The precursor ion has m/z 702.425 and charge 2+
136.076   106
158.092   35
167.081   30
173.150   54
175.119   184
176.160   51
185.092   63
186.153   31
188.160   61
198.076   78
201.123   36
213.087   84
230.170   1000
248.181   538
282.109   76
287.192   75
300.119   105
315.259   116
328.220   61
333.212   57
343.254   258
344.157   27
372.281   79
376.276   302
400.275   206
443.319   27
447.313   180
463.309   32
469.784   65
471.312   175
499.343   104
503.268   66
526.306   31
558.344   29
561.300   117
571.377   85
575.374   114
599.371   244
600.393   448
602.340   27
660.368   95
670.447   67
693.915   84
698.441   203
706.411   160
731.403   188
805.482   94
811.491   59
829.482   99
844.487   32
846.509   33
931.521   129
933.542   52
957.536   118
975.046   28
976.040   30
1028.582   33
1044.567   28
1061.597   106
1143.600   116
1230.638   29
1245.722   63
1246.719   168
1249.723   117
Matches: {"[TMT6plex]-LQQVMQAK[TMT6plex]": 0.99}
PTMs: a TMT 6/10/11-plex tag on the N-terminus and a TMT 6/10/11-plex tag on K8
Calculated mass: 1402.8372 Da
Intensity explained: 47%
Cleavages seen: 7 of 7
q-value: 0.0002
From protein: Protein polybromo-1 (PBRM1, Q86U86)
Taxon: Homo sapiens
What each peak is: y1 = 376.276, y2 = 447.313, y3 = 575.374, y4 = 706.411, y5 = 805.482, y6 = 933.542, y7 = 1061.597, b1 = 343.254, b2 = 471.312, b3 = 599.371, b4 = 698.441, b5 = 829.482, b6 = 957.536, b7 = 1028.582, y3-NH3 = 558.344, y7-NH3 = 1044.567, a1 = 315.259, a2 = 443.319, a3 = 571.377, a4 = 670.447, precursor-NH3++ = 693.915, cleaved tag = 230.170

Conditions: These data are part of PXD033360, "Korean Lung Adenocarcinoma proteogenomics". The sample is from Homo sapiens. Recorded for this sample: material: lung tissue; clinical group: never-smoker lung adenocarcinoma without EGFR or ALK alteration; extract: tryptic peptides, high-pH reversed-phase fraction, global proteome; fraction: 21. The enzyme used for digestion was trypsin. Instrument used: Q Exactive. Fragmentation used: HCD.